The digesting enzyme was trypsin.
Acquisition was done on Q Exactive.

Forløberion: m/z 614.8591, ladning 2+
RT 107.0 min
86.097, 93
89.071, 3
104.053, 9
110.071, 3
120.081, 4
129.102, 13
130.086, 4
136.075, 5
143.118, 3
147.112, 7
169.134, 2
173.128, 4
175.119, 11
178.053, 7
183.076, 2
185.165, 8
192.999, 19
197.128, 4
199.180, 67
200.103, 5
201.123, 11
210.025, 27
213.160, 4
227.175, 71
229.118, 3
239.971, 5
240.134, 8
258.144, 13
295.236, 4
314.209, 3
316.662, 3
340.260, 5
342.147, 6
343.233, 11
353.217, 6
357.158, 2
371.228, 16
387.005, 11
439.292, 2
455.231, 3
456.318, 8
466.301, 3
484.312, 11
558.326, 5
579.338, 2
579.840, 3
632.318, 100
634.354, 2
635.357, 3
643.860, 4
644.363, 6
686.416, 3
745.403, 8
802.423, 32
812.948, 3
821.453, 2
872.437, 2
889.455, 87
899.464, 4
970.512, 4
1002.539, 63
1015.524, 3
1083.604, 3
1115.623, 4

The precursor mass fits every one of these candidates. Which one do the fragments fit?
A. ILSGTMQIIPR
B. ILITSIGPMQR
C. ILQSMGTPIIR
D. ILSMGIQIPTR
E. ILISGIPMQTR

E, peptide ILISGIPMQTR.

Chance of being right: 99%
Annotation: y1 = 175.119; y5 = 632.318; y5++ = 316.662; y6 = 745.403; y7 = 802.423; y8 = 889.455; y9 = 1002.539; y10 = 1115.623; b2 = 227.175; b3 = 340.260; b5 = 484.312; y8-NH3 = 872.437; b5-H2O = 466.301; a2 = 199.180; a5 = 456.318; int IS-CO = 173.128; int IS = 201.123; int ISG-H2O = 240.134; int ISG = 258.144; int LIS = 314.209; int PMQ = 357.158; int LISG = 371.228; imm. L/I = 86.097; imm. M = 104.053